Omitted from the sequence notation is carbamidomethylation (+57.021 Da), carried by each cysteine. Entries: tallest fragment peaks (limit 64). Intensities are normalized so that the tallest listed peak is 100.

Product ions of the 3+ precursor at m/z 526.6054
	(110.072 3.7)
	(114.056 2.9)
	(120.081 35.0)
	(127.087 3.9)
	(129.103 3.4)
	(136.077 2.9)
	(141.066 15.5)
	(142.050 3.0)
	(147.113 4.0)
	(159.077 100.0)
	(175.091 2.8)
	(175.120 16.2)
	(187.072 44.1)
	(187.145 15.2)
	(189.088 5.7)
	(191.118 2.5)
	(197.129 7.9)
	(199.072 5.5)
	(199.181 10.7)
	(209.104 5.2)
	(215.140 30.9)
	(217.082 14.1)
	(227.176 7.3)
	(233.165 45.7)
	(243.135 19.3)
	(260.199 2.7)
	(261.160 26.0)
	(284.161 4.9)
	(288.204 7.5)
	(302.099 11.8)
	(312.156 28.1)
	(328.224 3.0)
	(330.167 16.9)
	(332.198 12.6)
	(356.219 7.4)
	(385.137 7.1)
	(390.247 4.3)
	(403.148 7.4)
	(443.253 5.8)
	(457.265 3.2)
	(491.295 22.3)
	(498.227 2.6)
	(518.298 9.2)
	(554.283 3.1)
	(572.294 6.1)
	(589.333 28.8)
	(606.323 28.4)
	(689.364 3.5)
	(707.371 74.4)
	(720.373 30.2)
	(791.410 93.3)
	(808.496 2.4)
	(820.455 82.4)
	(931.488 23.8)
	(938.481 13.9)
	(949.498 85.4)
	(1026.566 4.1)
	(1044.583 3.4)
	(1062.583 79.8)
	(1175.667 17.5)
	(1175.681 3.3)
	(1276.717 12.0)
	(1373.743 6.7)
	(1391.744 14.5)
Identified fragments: y1 at 175.120, y3 at 390.247, y4 at 491.295, y5 at 606.323, y6 at 707.371, y7 at 820.455, y8 at 949.498, y9 at 1062.583, y10 at 1175.667, y11 at 1276.717, y12 at 1391.744, b2 at 187.072, b3 at 302.099, b4 at 403.148, y6-H2O at 689.364, y8-H2O at 931.488, y12-H2O at 1373.743, b4-H2O at 385.137, a2 at 159.077, internal TL-CO at 187.145, internal TS at 189.088, internal TL-H2O at 197.129, internal DT-H2O at 199.072, internal LL-CO at 199.181, internal TL at 215.140, internal DT at 217.082, internal LL at 227.176, internal LE at 243.135, internal DTL-H2O at 312.156, internal TLL at 328.224, internal DTL at 330.167, internal LLE at 356.219, internal DTLL at 443.253, internal TLLE at 457.265
Suggested sequence: DADTLLELTDTSKR
Estimated probability: 0.99
Lower-ranked matches: nothing close
PTMs: none
Elemental formula: C65H112N18O27
Precursor error: -0.0 ppm
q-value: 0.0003
Protein: Pantothenate synthetase (panC, A0A7H8U9A4)
Neutral mass: 1576.794 Da
Order not fixed by the main ion series: D1-A2, S12-K13

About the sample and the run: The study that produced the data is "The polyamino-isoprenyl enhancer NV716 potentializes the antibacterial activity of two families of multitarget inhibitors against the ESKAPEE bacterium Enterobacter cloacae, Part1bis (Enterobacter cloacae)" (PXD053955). Taxonomy: Enterobacter cloacae. Conditions of this sample: strain: ATCC 23355; material: cell lysate; extract: streptavidin enrichment of click-labelled proteins. Enzymatic digestion was performed using trypsin. The peptides were measured on Q Exactive Plus. Charge deconvolution was applied to those fragments whose charge was readable.